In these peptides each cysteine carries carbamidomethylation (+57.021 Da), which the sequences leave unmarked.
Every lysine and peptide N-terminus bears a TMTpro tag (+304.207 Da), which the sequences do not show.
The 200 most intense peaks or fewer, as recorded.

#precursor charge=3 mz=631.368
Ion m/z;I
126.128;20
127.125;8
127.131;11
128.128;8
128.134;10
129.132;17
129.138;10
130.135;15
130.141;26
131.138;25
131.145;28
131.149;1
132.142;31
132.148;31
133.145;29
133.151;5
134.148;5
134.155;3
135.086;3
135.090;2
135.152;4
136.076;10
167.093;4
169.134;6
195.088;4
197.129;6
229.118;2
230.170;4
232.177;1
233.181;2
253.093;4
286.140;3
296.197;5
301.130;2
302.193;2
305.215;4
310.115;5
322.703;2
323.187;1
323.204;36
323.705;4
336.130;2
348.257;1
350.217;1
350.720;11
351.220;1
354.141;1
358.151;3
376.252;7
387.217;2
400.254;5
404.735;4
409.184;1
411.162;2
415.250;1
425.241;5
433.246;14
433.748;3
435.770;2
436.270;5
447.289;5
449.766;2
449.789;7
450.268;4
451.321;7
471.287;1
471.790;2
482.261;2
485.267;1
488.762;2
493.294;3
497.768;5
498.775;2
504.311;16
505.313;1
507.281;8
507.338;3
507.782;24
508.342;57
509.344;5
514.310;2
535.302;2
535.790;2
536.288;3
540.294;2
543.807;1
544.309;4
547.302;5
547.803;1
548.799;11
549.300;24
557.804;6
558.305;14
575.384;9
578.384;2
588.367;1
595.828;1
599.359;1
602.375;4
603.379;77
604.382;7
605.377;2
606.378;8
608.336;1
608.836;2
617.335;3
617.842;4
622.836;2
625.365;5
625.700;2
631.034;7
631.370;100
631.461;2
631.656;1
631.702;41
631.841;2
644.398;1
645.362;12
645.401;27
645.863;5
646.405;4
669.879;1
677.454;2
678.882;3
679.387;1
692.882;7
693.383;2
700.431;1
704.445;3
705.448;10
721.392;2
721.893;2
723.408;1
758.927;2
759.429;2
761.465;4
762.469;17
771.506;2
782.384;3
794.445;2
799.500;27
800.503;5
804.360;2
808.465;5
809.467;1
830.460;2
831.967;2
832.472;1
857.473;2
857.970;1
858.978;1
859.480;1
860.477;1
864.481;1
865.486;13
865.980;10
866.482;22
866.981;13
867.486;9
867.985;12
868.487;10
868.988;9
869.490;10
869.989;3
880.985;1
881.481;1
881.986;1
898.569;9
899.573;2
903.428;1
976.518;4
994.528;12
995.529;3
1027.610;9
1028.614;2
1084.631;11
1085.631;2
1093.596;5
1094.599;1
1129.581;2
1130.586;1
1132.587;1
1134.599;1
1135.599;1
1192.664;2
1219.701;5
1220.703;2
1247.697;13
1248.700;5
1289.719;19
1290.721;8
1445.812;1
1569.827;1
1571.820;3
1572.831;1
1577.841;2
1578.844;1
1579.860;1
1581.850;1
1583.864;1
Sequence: AAGVPVVEGYHGK
Certainty: 99%
Modified residues: only the fixed ones | Molecular formula: C74[13C]14H140N18[15N]4O23 | Theoretical neutral mass: 1891.0813 Da | Bonds covered: 12 of 12 | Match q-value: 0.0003 | From protein: Methylcrotonoyl-CoA carboxylase subunit alpha, mitochondrial (Mccc1, Q99MR8) | Protein positions: 168-180 | Termini: one end was not made by the enzyme
Fragment ions: 126.128 tag reporter, 127.125 tag reporter, 127.131 tag reporter, 128.128 tag reporter, 128.134 tag reporter, 129.132 tag reporter, 129.138 tag reporter, 130.135 tag reporter, 130.141 tag reporter, 131.138 tag reporter, 131.145 tag reporter, 131.149 tag reporter, 132.142 tag reporter, 132.148 tag reporter, 133.145 tag reporter, 133.151 tag reporter, 134.148 tag reporter, 134.155 tag reporter, 135.152 tag reporter, 136.076 Y immonium, 167.093 HG-28 internal, 169.134 VP-28 internal, 195.088 HG internal, 197.129 VP internal, 229.118 VE internal, 286.140 VEG internal, 296.197 VPV internal, 301.130 YH internal, 305.215 whole tag, 323.204 y3^2, 323.705 y3^2 iso1, 348.257 a1, 358.151 GYH internal, 376.252 b1, 404.735 y4^2, 425.241 PVVE internal, 433.246 y5^2, 433.748 y5^2 iso1, 447.289 b2, 451.321 y1, 482.261 PVVEG internal, 488.762 y6-18^2, 497.768 y6^2, 504.311 b3, 505.313 b3 iso1, 508.342 y2, 509.344 y2 iso1, 547.302 y7^2, 547.803 y7^2 iso1, 575.384 a4, 603.379 b4, 604.382 b4 iso1, 625.365 p-18^3, 625.700 p-18^3 iso1, 631.370 p^3, 631.702 p^3 iso1, 645.362 y9^2, 645.401 y3, 645.863 y9^2 iso1, 646.405 y3 iso1, 692.882 b11^2, 693.383 b11^2 iso1, 700.431 b5, 721.392 b12^2, 721.893 b12^2 iso1, 723.408 y11^2, 758.927 y12^2, 759.429 y12^2 iso1, 771.506 a6, 799.500 b6, 800.503 b6 iso1, 808.465 y4, 809.467 y4 iso1, 865.486 y5, 898.569 b7, 899.573 b7 iso1, 976.518 y6-18, 994.528 y6, 995.529 y6 iso1, 1027.610 b8, 1028.614 b8 iso1, 1084.631 b9, 1085.631 b9 iso1, 1093.596 y7, 1094.599 y7 iso1, 1192.664 y8, 1219.701 a10, 1220.703 a10 iso1, 1247.697 b10, 1248.700 b10 iso1, 1289.719 y9, 1290.721 y9 iso1, 1445.812 y11

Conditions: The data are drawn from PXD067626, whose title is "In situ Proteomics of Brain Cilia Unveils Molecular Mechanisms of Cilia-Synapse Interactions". The biological source of the sample is Mus musculus. The sample: extract: streptavidin-enriched biotinylated proteins; fraction: fraction 7. The digestion used trypsin. Frag. method: HCD.